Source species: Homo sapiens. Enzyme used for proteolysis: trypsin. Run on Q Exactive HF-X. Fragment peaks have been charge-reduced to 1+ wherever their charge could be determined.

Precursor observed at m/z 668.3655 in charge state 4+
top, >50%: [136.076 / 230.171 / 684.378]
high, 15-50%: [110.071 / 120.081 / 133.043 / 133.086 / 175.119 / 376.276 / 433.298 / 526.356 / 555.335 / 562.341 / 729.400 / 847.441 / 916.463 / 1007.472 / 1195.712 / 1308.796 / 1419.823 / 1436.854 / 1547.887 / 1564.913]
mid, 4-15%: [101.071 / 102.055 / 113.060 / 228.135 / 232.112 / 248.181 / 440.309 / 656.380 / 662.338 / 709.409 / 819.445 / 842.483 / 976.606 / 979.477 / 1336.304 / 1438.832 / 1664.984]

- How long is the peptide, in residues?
  It has 16 residues.

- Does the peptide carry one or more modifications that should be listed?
  Yes, the peptide is modified: a TMT 6/10/11-plex tag on the N-terminus, carbamidomethylation on C6, a TMT 6/10/11-plex tag on K11 and a TMT 6/10/11-plex tag on K16.

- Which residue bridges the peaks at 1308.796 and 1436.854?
  The residue mass of glutamine (Q) is 128.059, which matches the gap of 128.058.

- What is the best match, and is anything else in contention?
  [TMT6plex]-PIDEYC[Carbamidomethyl]VQQLK[TMT6plex]EFEGK[TMT6plex]
Certainty: near certain, 99%

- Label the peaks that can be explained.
  376.276 y1+, 433.298 y2+, 562.341 y3+, 709.409 y4+, 1195.712 y6+, 1308.796 y7+, 1436.854 y8+, 1564.913 y9+, 440.309 b2+, 555.335 b3+, 684.378 b4+, 847.441 b5+, 1007.472 b6+, 1419.823 y8-NH3+, 1547.887 y9-NH3+, 656.380 a4+, 819.445 a5+, 979.477 a6+, 228.135 int. VQ, 101.071 immonium Q, 102.055 immonium E, 120.081 immonium F, 133.043 immonium C(cam), 136.076 immonium Y, 230.171 whole tag

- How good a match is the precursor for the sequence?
  Expected m/z 668.3659; deviation -0.5 ppm.